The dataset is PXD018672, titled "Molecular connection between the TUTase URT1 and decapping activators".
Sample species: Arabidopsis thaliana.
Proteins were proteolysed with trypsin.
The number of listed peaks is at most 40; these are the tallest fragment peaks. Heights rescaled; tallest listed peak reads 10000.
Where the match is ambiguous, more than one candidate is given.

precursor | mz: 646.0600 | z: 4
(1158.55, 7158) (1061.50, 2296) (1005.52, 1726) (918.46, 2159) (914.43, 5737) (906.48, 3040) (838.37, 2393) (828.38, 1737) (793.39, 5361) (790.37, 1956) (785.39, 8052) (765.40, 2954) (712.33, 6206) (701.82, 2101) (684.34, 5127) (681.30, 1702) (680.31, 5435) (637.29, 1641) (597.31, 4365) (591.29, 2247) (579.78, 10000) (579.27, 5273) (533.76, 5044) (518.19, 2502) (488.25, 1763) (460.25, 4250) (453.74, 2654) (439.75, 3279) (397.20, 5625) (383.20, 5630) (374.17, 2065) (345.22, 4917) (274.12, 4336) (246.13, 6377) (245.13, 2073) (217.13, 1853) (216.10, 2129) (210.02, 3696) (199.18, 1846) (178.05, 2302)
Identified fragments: int PF-CO (217.13), int PF (245.13), int IC[Carbamidomethyl]-CO (246.13), int IC[Carbamidomethyl] (274.12), y(3) (345.22), int PFE (374.17), b(7)(2+) (397.20), b(8)(2+) (453.74), y(4) (460.25), int C[Carbamidomethyl]IED (518.19), b(9)(2+) (533.76), y(10)(2+) (579.78), y(5) (597.31), y(11)(2+) (637.29), b(6) (680.31), y(6) (684.34), y(12)(2+) (701.82), b(12)(2+) (712.33), a(7) (765.40), y(7) (785.39), b(7) (793.39), y(14)(2+) (838.37), b(8) (906.48), y(8) (914.43), y(9) (1061.50), y(10) (1158.55)
Candidates, best first:
1. VGN[Deamidated]DRHLIC[Carbamidomethyl]IEDPFETSHDLGR (prob. 0.90)
Calculated monoisotopic mass: 2580.2027 Da
Precursor error: +3.2 ppm
Cleavages seen: 14 of 21
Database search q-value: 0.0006
Stretches of unproven order: V1-H6, L20-R22